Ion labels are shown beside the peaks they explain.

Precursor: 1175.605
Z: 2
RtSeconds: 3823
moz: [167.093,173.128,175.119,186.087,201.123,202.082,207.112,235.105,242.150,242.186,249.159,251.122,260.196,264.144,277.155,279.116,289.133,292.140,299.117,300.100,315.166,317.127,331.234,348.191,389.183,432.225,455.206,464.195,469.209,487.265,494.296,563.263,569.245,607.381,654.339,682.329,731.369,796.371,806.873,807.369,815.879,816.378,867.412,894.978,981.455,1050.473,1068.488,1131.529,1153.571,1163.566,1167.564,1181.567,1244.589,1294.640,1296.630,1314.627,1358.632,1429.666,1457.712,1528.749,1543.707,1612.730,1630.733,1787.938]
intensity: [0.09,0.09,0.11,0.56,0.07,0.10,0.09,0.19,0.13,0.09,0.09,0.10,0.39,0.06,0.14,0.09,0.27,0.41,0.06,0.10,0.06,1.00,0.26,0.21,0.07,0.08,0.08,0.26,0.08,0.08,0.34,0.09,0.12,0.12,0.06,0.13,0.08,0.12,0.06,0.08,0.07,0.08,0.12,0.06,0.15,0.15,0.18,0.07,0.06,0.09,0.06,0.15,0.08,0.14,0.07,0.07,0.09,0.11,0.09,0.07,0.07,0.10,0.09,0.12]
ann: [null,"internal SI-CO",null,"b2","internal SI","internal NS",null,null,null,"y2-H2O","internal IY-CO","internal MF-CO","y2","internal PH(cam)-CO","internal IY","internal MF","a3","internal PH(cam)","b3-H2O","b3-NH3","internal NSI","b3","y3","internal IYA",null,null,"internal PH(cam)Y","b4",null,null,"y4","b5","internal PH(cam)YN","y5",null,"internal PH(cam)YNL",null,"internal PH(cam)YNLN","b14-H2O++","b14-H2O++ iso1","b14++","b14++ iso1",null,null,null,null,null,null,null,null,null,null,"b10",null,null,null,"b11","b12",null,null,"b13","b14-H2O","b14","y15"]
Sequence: NAMFVPH(cam)YNLNANSIIYALK, 0.35; alternatively NAMFVPH(cam)YNLNANSILYALK, 0.35
The sequence fits with Ile and with Leu.
Neutral mass: 2349.195 Da

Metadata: Digested with trypsin. Ion dissociation was performed by HCD.